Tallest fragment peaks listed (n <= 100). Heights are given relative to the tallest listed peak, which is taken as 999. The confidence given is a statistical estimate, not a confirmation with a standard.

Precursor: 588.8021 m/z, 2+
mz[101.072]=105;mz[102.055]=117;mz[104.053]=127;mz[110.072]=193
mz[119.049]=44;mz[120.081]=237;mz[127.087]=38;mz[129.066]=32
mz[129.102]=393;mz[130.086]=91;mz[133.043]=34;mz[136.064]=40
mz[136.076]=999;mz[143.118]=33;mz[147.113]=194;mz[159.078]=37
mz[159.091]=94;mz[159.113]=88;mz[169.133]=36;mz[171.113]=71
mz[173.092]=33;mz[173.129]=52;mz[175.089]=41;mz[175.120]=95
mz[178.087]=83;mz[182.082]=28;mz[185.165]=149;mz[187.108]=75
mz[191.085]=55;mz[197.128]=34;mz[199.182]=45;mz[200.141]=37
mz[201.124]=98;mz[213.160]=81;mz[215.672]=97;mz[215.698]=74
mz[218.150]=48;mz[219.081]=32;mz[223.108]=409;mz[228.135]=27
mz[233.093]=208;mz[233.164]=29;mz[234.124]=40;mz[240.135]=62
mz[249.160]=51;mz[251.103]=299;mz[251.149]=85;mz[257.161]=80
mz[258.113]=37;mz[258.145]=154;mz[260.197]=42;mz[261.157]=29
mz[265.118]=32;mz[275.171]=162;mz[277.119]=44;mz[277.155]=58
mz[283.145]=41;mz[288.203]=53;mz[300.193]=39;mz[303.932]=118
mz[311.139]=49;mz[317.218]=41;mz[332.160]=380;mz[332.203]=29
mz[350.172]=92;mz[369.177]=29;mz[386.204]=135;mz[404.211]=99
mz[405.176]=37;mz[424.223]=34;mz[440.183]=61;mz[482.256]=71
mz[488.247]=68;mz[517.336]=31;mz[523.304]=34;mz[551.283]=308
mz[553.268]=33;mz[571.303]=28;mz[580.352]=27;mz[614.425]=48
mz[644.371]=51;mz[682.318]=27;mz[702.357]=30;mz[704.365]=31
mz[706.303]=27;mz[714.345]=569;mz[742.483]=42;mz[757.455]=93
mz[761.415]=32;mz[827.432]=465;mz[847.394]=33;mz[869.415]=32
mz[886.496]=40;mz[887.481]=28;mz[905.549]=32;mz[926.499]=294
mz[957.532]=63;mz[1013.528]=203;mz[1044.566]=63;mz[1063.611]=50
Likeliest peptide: YSVLYFEQK
ID confidence: confident, 99%
Alternatives: nothing close
Mods: none | Elemental formula: C57H81N11O16 | Precursor error: +2.9 ppm | Bond coverage: 8 of 8 | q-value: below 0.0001
Labelled peaks:
101.072	immonium Q
102.055	immonium E
120.081	immonium F
129.102	y1-H2O
130.086	y1-NH3
136.076	immonium Y
147.113	y1
159.113	internal SV-CO
185.165	internal VL-CO
187.108	internal SV
213.160	internal VL
223.108	a2
233.093	b2-H2O
249.160	internal LY-CO
251.103	b2
257.161	y2-H2O
258.145	y2-NH3
275.171	y2
277.119	internal FE
277.155	internal LY
283.145	internal YF-CO
300.193	internal SVL
311.139	internal YF
332.160	b3-H2O
350.172	b3
386.204	y3-H2O
404.211	y3
405.176	internal FEQ
424.223	internal LYF
440.183	internal YFE
551.283	y4
553.268	internal LYFE
714.345	y5
827.432	y6
926.499	y7
1013.528	y8
Apparently also in the isolation window: IGTYQLAIVAK, charge 2, m/z 588.85; its peaks: b2 171.113, y2 218.150, y3 317.218, y6 614.425, y7 742.483, y8 905.549, y10 1063.611

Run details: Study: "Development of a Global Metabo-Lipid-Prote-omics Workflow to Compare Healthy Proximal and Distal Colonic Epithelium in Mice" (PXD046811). Sample source (organism): Mus musculus. Conditions of this sample: genotype: wild type; health: healthy. Cleaved with trypsin. Precursors were fragmented using HCD; instrument: Q Exactive HF-X.